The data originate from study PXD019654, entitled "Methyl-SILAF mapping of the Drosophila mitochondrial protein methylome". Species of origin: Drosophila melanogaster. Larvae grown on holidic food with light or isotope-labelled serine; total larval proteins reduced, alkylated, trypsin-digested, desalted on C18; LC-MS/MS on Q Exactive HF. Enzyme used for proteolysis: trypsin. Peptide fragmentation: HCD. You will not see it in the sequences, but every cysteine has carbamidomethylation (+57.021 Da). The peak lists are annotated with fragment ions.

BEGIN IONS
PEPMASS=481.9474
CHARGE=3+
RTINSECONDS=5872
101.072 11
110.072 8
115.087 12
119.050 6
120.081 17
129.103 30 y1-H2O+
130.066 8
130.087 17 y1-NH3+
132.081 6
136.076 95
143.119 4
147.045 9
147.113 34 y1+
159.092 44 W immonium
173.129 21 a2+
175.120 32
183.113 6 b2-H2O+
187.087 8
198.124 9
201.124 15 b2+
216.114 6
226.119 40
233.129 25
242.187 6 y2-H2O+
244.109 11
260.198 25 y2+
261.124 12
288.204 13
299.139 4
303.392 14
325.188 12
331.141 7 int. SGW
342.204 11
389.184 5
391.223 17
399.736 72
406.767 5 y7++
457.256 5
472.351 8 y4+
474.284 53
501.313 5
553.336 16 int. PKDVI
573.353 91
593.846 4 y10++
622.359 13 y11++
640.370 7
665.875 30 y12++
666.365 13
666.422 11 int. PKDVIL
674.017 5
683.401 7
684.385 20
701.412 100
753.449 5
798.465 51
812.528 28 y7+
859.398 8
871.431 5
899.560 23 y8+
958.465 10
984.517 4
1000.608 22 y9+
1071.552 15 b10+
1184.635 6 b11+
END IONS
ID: ISGWTSPKDVILK
Conf.: 0.99
Next best: none close
Elemental formula: C67H110N16O19
Bonds covered: 10 of 12
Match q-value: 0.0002
Observed mass: 1442.820 Da
Order taken from the database: P7-D9
Apparently also in the isolation window: YPQVWLR/2 at m/z 481.27, with 175.120 y1+ | 261.124 b2+ | 288.204 y2+ | 389.184 b3+ | 474.284 y3+ | 573.353 y4+ | 701.412 y5+ | 798.465 y6+